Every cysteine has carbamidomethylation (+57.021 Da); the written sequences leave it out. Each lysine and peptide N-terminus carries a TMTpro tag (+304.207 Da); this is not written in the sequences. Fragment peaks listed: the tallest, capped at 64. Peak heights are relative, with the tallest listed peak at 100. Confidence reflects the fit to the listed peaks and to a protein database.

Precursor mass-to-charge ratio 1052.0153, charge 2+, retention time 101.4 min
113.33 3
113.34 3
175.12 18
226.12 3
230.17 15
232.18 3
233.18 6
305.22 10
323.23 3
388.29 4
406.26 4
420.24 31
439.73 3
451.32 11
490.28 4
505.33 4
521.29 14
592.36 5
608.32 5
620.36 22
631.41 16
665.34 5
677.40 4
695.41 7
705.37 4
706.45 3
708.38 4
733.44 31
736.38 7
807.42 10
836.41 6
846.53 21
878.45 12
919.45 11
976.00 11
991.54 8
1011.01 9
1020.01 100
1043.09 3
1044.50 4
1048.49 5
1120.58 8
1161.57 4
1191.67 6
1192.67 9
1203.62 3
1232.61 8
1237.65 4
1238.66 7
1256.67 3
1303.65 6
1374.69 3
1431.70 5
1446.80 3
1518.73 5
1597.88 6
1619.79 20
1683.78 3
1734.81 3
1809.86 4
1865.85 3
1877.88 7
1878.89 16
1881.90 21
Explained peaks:
m/z 175.12: y1
m/z 490.28: y4
m/z 705.37: y6
m/z 836.41: y7
m/z 1683.78: y16
m/z 420.24: b1
m/z 521.29: b2
m/z 608.32: b3
m/z 665.34: b4
m/z 736.38: b5
m/z 807.42: b6
m/z 878.45: b7
m/z 991.54: b8
m/z 1120.58: b9
m/z 919.45: y8-64
m/z 1048.49: y9-64
m/z 1161.57: y10-64
m/z 1232.61: y11-64
m/z 1303.65: y12-64
m/z 1374.69: y13-64
m/z 1431.70: y14-64
m/z 1619.79: y16-64
m/z 1203.62: b10-64
m/z 708.38: a5
m/z 1020.01: precursor-64^2+
m/z 305.22: intact tag
Proposed peptide: DTSGAAALEM[+15.9949]MSQAMIR - 95% / DTSGAAALEMM[+15.9949]SQAMIR - 5%
PTMs: oxidation on M10; Theoretical neutral mass: 2102.0131 Da; Mass error: +1.4 ppm; Intensity explained: 51%; Cleavages seen: 13 of 16; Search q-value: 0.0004; From protein: RNA polymerase II-associated factor 1 homolog (PAF1, Q8N7H5); Residues: 231-247
Probable co-eluting peptide: DTVLLPQTSFPM[+15.9949]K [z=2] - y1 451.32, b3 620.36, y3 695.41, b4 733.44, b5 846.53

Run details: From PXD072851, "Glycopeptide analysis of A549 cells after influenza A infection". Recorded for this sample: organism: Homo sapiens; influenza A virus; strain: A549; material: cells; fraction: F14. The peptides come from proteins digested with trypsin. The technique used to fragment the peptides was HCD.